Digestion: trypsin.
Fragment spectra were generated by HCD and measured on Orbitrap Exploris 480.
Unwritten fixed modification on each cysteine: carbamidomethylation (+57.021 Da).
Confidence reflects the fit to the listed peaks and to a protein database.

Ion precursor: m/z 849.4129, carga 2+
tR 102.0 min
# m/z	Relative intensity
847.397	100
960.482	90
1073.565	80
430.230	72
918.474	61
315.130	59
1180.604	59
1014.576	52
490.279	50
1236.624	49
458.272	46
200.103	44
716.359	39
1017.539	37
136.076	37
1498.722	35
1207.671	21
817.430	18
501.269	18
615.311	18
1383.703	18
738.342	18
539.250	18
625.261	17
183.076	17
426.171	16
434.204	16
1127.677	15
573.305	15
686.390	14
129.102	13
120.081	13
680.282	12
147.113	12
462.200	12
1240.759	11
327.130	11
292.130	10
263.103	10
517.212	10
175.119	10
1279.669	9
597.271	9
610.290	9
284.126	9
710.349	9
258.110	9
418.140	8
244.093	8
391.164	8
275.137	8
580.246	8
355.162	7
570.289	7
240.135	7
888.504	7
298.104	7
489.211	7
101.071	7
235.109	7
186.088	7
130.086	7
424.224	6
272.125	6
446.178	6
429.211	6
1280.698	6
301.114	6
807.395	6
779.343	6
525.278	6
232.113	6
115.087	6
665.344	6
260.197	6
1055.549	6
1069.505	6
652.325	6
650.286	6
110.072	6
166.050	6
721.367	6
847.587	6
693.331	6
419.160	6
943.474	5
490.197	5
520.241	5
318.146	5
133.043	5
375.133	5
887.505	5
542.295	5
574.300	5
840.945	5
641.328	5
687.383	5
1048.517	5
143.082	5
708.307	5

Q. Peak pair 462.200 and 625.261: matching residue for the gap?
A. Observed difference: 163.061. Matching residue: tyrosine (Y). Residue mass: 163.063.

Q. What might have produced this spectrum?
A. AQDFYLIMTNAPGEK
Est. probability: 99%
Alternatives: n/a

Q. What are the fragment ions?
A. 101.071 = imm. Q; 120.081 = imm. F; 129.102 = y1-H2O; 130.086 = y1-NH3; 136.076 = imm. Y; 147.113 = y1; 183.076 = b2-NH3; 186.088 = int NA; 200.103 = b2; 235.109 = int DF-CO; 244.093 = int QD; 263.103 = int DF; 284.126 = int PGE; 298.104 = b3-NH3; 315.130 = b3; 355.162 = int APGE; 391.164 = int QDF; 424.224 = int FYL; 430.230 = y4; 434.204 = a4; 462.200 = b4; 501.269 = y5; 539.250 = int DFYL; 597.271 = a5; 615.311 = y6; 625.261 = b5; 710.349 = a6; 716.359 = y7; 738.342 = b6; 847.397 = y8; 960.482 = y9; 1055.549 = y10-H2O; 1073.565 = y10; 1236.624 = y11; 1383.703 = y12; 1498.722 = y13
Another precursor seems to contribute: AADCVYVTMIDPVSR (2+), giving 143.082 = b2; 175.119 = y1; 258.110 = b3; 418.140 = b4; 458.272 = y4; 779.343 = b7; 817.430 = y7; 918.474 = y8; 1017.539 = y9; 1180.604 = y10; 1279.669 = y11